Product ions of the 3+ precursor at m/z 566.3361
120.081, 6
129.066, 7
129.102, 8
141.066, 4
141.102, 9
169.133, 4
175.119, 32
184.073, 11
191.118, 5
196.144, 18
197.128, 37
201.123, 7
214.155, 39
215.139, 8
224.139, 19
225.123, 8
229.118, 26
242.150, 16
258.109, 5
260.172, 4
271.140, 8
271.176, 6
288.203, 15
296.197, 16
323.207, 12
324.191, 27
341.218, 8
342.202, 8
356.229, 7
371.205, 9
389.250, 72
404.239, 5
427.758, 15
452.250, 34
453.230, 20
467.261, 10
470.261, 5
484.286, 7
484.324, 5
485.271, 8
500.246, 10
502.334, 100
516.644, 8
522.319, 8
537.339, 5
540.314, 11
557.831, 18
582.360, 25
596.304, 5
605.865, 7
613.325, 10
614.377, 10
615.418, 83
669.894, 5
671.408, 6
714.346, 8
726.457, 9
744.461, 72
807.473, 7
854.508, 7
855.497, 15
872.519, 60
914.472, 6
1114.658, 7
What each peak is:
y1+	175.119
y2+	288.203
y3+	389.250
y4+	502.334
y5+	615.418
y6+	744.461
y7+	872.519
y8+	1114.658
y8++	557.831
y9++	614.377
b2+	242.150
b3+	341.218
b4+	470.261
y2-NH3+	271.176
y4-H2O+	484.324
y6-H2O+	726.457
y7-H2O+	854.508
y7-NH3+	855.497
y7-H2O++	427.758
y9-NH3++	605.865
y10-H2O++	669.894
b2-H2O+	224.139
b2-NH3+	225.123
b3-H2O+	323.207
b3-NH3+	324.191
b4-H2O+	452.250
b4-NH3+	453.230
b6-H2O+	807.473
b6-H2O++	404.239
a2+	214.155
int LT-H2O	197.128
int VE-CO	201.123
int LT	215.139
int VE	229.118
int QE	258.109
int LVE	342.202
int LK[GG]	356.229
int K[GG]Q	371.205
int ELK[GG]-H2O	467.261
int LK[GG]Q	484.286
int ELK[GG]	485.271
int K[GG]QE	500.246
int ELK[GG]Q	613.325
ID: QLVELK[GG]QELLTLR (99%)
Modifications: a diglycine remnant of ubiquitin on K6
Molecular formula: C75H133N21O23
Backbone bonds with an ion: 11 of 12
Observed mass: 1695.986 Da
Order not shown by the fragments: Q1-L2

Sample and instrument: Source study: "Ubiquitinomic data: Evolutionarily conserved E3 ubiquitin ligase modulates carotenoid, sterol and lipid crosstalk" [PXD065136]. Origin (species): Phaffia rhodozyma. Protease: trypsin. Instrument: Q Exactive HF-X; fragmentation: HCD.